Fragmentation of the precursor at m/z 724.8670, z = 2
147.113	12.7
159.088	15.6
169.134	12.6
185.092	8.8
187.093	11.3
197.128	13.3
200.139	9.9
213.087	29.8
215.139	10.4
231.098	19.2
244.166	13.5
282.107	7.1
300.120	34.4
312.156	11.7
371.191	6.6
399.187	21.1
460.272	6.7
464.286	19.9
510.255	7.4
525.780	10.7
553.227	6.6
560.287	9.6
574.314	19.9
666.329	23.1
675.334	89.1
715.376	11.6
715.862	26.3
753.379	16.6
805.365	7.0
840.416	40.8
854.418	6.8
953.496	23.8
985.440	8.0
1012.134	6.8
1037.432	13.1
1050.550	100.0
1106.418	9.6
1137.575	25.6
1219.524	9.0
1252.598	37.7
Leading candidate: VPDSPISSSDFGIK
Confidence in the match: near certain, 99%
Mods: none
Molecular formula: C64H101N15O23
Calculated monoisotopic mass: 1447.7195 Da
Precursor error: -0.0 ppm
Backbone bonds with an ion: 9 of 13
Measured neutral mass: 1447.719 Da
Ion assignments: y1 at 147.113; a2 at 169.134; int(SP) at 185.092; b2 at 197.128; int(PD) at 213.087; int(PDS-H2O) at 282.107; int(PDS) at 300.120; b3 at 312.156; a4 at 371.191; b4 at 399.187; y4 at 464.286; int(PDSPI) at 510.255; y10(2+) at 525.780; y11-H2O(2+) at 560.287; y13-H2O(2+) at 666.329; y13(2+) at 675.334; p-H2O(2+) at 715.862; y7 at 753.379; y8 at 840.416; y9 at 953.496; b10 at 985.440; y10 at 1050.550; y11 at 1137.575; y12 at 1252.598

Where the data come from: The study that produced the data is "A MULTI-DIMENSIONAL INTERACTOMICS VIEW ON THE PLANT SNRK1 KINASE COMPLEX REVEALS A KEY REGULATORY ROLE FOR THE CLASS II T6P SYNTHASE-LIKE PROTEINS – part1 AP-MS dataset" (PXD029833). Sample source (organism): Arabidopsis thaliana. The protease here was trypsin.